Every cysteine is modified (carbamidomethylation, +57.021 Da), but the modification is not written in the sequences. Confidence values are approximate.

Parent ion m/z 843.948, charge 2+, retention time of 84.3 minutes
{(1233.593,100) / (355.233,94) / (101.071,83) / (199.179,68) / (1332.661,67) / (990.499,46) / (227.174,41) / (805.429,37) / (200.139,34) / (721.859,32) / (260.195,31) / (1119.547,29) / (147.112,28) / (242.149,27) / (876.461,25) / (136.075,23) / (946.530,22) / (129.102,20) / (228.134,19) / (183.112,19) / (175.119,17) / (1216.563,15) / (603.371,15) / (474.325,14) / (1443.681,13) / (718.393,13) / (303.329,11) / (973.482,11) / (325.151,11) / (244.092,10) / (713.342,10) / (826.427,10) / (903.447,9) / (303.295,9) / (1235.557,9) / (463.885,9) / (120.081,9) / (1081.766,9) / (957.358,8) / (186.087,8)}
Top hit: LLQVNENASDETILK, almost certain, 99%
Share of listed intensity explained: 83%; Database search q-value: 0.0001; Measured neutral mass: 1685.881 Da; Residues whose order the peaks leave open: T12-I13
Annotated peaks: 101.071 is imm Q; 129.102 is y_1-H2O; 147.112 is y_1; 186.087 is int NA; 199.179 is a_2; 200.139 is int QV-CO; 227.174 is b_2; 228.134 is int QV; 242.149 is int LQ; 244.092 is int NE; 260.195 is y_2; 355.233 is b_3; 474.325 is y_4; 603.371 is y_5; 718.393 is y_6; 721.859 is y_13-H2O^2; 805.429 is y_7; 876.461 is y_8; 973.482 is y_9-NH3; 990.499 is y_9; 1119.547 is y_10; 1216.563 is y_11-NH3; 1233.593 is y_11; 1332.661 is y_12; 1443.681 is y_13-NH3

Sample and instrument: Enzymatic digestion was performed using trypsin. Fragmentation was carried out by HCD.